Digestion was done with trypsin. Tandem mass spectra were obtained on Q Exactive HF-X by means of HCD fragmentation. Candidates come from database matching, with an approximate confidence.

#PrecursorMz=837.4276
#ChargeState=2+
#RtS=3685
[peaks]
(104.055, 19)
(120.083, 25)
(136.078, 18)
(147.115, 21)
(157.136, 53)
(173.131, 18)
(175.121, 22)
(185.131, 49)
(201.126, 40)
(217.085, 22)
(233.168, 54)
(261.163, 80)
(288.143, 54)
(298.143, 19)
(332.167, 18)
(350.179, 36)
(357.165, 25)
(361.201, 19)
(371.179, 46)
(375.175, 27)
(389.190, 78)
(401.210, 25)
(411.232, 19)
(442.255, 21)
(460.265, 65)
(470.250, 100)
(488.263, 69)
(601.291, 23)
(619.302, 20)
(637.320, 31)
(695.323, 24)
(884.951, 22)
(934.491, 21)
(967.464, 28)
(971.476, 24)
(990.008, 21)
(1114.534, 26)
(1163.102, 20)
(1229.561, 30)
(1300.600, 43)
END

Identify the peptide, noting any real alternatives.
LFIADFSNEFSLDR - 99%

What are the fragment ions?
261.163 (b2) | 233.168 (a2) | 1300.600 (y11) | 1229.561 (y10) | 967.464 (y8) | 1114.534 (y9) | 120.083 (F immonium) | 175.121 (y1)

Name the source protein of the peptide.
DNA-binding protein (CKN69_02005, A0A5F0MIC2, Carnobacterium divergens), residues 69 to 82.

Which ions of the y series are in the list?
y1, y8, y9, y10 and y11.